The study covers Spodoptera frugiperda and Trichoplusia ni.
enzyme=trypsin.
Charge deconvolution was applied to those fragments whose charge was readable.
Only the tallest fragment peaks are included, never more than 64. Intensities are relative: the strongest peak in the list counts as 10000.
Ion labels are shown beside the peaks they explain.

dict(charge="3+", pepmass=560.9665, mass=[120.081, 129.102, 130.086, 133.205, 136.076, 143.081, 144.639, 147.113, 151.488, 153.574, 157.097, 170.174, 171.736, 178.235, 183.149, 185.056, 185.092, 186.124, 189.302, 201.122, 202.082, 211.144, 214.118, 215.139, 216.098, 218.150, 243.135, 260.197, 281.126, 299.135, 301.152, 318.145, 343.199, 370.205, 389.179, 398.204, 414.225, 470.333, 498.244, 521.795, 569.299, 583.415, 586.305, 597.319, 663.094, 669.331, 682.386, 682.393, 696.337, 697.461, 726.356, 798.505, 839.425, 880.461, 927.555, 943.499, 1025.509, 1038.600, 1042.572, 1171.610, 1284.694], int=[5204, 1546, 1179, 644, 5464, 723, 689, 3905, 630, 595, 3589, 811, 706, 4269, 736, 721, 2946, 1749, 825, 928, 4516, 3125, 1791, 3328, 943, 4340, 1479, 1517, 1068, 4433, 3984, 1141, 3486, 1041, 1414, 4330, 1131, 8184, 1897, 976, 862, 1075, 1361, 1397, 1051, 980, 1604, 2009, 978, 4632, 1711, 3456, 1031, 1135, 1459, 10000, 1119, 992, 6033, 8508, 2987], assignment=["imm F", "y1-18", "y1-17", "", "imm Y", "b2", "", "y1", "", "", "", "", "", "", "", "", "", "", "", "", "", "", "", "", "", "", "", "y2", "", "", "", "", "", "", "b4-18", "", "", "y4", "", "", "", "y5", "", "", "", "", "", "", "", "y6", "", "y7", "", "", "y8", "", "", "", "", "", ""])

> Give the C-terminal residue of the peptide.
Residue: lysine (K).

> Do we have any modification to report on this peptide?
No, none.

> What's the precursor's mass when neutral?
Result 1679.878 Da; calc: (m/z − 1.00728) × 3.

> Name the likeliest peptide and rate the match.
AAYTAFEETNLPILK
ID confidence: 99%
Other contenders: none in contention

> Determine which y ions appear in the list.
y1, y2, y4, y5, y6, y7 and y8.

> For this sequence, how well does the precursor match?
m/z calculated: 560.9663. Resulting error: +0.4 ppm.